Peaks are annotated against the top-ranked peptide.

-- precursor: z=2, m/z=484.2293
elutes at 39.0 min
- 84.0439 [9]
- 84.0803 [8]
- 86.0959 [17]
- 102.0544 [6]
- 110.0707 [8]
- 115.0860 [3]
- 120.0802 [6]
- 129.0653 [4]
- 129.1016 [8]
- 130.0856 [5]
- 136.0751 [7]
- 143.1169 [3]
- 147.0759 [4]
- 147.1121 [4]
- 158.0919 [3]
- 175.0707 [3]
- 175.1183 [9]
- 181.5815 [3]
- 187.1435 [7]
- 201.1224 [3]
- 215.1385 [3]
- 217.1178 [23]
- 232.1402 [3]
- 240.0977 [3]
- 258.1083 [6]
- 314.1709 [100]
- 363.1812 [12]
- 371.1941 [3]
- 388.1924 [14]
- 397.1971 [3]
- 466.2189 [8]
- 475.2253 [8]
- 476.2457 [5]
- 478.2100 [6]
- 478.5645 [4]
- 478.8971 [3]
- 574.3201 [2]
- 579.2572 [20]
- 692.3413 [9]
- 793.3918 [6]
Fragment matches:
175.12: y1
232.14: y2
363.18: y3
478.21: y4
579.26: y5
692.34: y6
793.39: y7
397.20: y7^2
175.07: b2
158.09: y1-17
388.19: y7-18^2
258.11: b3-18
371.19: b4-18
147.08: a2
475.23: precursor-18^2
86.10: imm. L/I
Sequence: SSTLTDMGR [99%]
Elemental formula: C37H66N12O16S
Calculated mass: 966.4440 Da
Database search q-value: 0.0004
From protein: Sorbin and SH3 domain-containing protein 2 (SORBS2, O94875)
Species: Homo sapiens

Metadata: Derived from Homo sapiens. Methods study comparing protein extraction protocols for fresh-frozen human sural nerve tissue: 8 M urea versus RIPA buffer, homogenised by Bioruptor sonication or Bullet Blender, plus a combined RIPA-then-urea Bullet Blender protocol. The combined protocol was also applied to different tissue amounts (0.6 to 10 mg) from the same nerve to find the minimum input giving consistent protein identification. Conditions of this sample: material: sural nerve tissue, fresh frozen; extract: RIPA buffer then 8 M urea, Bullet Blender; dose: 10000 µg tissue. Proteins were proteolysed with trypsin. Mass spectrometer: Orbitrap Eclipse. Fragmentation method: HCD.